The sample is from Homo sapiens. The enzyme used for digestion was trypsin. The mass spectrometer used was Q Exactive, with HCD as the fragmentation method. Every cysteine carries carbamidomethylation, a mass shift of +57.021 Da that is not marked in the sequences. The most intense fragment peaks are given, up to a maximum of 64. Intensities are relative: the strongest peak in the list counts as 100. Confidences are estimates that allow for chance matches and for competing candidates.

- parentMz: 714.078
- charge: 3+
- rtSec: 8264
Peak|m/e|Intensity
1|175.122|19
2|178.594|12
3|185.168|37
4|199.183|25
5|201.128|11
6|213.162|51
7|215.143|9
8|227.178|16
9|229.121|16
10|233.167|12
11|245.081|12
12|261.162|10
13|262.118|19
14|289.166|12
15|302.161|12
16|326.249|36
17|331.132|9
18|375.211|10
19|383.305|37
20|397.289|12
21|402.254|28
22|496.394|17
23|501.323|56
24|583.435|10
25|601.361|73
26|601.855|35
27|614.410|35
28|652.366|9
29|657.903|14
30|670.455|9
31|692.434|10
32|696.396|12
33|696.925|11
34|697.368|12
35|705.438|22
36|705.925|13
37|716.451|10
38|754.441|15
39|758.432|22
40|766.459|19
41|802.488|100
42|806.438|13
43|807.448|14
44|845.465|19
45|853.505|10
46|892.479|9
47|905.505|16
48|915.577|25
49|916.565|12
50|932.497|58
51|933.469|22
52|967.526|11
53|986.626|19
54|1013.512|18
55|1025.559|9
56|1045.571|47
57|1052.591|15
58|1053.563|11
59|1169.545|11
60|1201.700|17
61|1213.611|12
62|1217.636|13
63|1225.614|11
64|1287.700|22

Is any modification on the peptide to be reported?
No, none.

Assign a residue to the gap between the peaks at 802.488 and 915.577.
The step is 113.089; leucine or isoleucine (L/I) has residue mass 113.084 and matches it.

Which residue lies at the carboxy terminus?
It is arginine (R).

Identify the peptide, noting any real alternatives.
LVIIAEDVDGEALSTLVLNR - 99%

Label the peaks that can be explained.
175.122: y1 | 185.168: a2 | 213.162: b2 | 289.166: y2 | 326.249: b3 | 397.289: VIIA internal | 402.254: y3 | 501.323: y4 | 614.410: y5 | 754.441: b7 | 802.488: y7 | 853.505: b8 | 915.577: y8 | 986.626: y9 | 1025.559: b10 | 1225.614: b12 | 1287.700: y12

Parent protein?
60 kDa heat shock protein, mitochondrial (HSPD1, P10809), residues 271 to 290.